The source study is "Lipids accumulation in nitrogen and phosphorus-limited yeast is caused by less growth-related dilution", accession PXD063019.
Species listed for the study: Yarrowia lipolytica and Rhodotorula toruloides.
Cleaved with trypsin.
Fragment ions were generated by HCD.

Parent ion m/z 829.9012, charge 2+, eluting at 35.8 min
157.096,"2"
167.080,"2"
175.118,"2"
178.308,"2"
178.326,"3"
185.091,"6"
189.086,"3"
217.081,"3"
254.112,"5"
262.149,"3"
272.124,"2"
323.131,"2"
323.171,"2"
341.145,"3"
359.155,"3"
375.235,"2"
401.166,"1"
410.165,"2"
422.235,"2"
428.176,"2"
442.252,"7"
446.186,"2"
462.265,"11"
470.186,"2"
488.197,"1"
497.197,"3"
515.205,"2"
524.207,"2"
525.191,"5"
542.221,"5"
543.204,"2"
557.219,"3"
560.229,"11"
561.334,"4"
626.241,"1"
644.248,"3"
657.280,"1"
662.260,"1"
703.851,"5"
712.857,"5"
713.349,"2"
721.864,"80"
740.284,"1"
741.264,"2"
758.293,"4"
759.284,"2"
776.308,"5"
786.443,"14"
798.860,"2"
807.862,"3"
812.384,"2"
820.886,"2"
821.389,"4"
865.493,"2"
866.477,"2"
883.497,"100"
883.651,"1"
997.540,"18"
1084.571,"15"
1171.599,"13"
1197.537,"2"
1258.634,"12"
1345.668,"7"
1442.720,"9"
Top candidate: SEPSSSSNPPQVSLSR (prob. 99%)
Modifications: none | Molecular formula: C67H111N21O28 | Theoretical neutral mass: 1657.7907 Da | Matched intensity: 87% | Cleavages seen: 13 of 15 | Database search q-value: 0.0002 | Termini: one end was not made by the enzyme
Identified fragments: [(175.118, "y1"), (262.149, "y2"), (375.235, "y3"), (462.265, "y4"), (561.334, "y5"), (786.443, "y7"), (883.497, "y8"), (442.252, "y8(2+)"), (997.540, "y9"), (1084.571, "y10"), (1171.599, "y11"), (1258.634, "y12"), (1345.668, "y13"), (1442.720, "y14"), (721.864, "y14(2+)"), (217.081, "b2"), (401.166, "b4"), (488.197, "b5"), (662.260, "b7"), (776.308, "b8"), (1197.537, "b12"), (865.493, "y8-18"), (866.477, "y8-17"), (712.857, "y14-18(2+)"), (713.349, "y14-17(2+)"), (470.186, "b5-18"), (557.219, "b6-18"), (644.248, "b7-18"), (758.293, "b8-18"), (759.284, "b8-17"), (189.086, "a2"), (821.389, "p-17(2+)"), (157.096, "internal PS-28"), (167.080, "internal PS-18"), (185.091, "internal PS"), (254.112, "internal PSS-18"), (272.124, "internal PSS"), (323.171, "internal PPQ"), (359.155, "internal PSSS"), (446.186, "internal PSSSS"), (560.229, "internal PSSSSN")]